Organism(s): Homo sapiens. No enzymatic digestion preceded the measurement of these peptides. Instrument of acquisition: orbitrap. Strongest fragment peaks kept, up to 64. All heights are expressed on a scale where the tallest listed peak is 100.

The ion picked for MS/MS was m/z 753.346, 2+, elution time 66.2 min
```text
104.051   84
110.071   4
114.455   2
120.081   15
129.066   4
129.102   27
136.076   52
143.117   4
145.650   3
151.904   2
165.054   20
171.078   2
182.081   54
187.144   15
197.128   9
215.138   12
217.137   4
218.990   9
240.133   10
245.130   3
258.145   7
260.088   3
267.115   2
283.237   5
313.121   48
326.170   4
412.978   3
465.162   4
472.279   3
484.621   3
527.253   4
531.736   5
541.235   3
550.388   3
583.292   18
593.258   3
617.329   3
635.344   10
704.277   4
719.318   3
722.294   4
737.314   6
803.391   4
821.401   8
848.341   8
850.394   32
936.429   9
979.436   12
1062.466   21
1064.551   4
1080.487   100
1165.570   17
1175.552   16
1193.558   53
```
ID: LTEKYGEDSGLMY, 99%
Mods: none | Share of listed intensity explained: 73% | Bond coverage: 8 of 12 | Protein match: Histidine--tRNA ligase, mitochondrial (HARS2, P49590) | Residues: 104-116 | Order not shown by the fragments: L1-T2, E3-K4, G6-E7, S9-G10
Matched peaks: {"y1": 182.081, "y2": 313.121, "b2": 215.138, "b4": 472.279, "b5": 635.344, "b7": 821.401, "b8": 936.429, "b10": 1080.487, "b11": 1193.558, "b2-H2O": 197.128, "b3-H2O": 326.170, "b5-H2O": 617.329, "b7-H2O": 803.391, "b10-H2O": 1062.466, "b10-H2O(2+)": 531.736, "b11-H2O": 1175.552, "a2": 187.144, "a11": 1165.570, "int LM-CO": 217.137, "int EK-H2O": 240.133, "int LM": 245.130, "int EK": 258.145, "int DSG": 260.088, "int YGED": 465.162, "Imm-M": 104.051, "Imm-Y": 136.076}